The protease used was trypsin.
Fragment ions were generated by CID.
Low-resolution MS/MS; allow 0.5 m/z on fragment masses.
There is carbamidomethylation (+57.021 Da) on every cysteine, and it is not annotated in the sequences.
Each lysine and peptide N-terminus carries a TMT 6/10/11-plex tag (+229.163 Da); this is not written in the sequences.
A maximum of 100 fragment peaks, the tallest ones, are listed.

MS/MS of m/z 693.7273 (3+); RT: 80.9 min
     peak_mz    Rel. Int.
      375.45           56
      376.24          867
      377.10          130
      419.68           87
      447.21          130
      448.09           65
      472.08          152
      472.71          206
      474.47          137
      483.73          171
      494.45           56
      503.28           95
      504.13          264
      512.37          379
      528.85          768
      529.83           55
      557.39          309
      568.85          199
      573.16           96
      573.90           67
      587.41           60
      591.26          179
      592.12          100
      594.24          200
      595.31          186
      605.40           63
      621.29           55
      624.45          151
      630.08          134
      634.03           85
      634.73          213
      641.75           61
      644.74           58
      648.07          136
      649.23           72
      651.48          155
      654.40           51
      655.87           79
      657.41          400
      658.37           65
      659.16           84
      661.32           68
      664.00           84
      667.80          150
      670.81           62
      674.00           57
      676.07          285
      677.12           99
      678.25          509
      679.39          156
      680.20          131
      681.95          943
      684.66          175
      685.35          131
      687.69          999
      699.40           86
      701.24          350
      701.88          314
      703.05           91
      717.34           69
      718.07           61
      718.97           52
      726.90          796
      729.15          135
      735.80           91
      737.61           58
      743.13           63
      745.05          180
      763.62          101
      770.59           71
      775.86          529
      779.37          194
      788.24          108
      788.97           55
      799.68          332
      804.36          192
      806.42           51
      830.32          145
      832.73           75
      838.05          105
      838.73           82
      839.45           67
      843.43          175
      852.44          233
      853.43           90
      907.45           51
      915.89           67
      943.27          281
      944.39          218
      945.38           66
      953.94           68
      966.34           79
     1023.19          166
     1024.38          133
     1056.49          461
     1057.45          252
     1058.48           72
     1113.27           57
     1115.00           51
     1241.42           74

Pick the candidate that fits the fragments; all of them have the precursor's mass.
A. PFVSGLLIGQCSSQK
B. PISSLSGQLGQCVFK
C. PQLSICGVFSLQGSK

PFVSGLLIGQCSSQK, option A.

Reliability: 99%
Peak identities:
* 376.24 = y1 +K
* 504.13 = y2 +Q
* 591.26 = y3 +S
* 678.25 = y4 +S
* 419.68 = y5(2+) +C
* 966.34 = y6 +Q
* 483.73 = y6(2+)
* 1023.19 = y7 +G
* 512.37 = y7(2+)
* 568.85 = y8(2+) +I
* 681.95 = y10(2+) +LL
* 573.16 = b3 +PFV
* 717.34 = b5 +SG
* 830.32 = b6 +L
* 943.27 = b7 +L
* 472.08 = b7(2+)
* 1056.49 = b8 +I
* 528.85 = b8(2+)
* 557.39 = b9(2+) +G
* 621.29 = b10(2+) +Q
* 701.24 = b11(2+) +C
* 788.24 = b13(2+) +SS
* 852.44 = b14(2+) +Q
* 661.32 = y4-NH3
* 843.43 = b14-H2O(2+)
* 745.05 = b12(2+) or y12-H2O(2+)
* 687.69 = precursor-H2O(3+)
* 377.10 = y1 iso1
* 679.39 = y4 iso1
* 1024.38 = y7 iso1
* 1057.45 = b8 iso1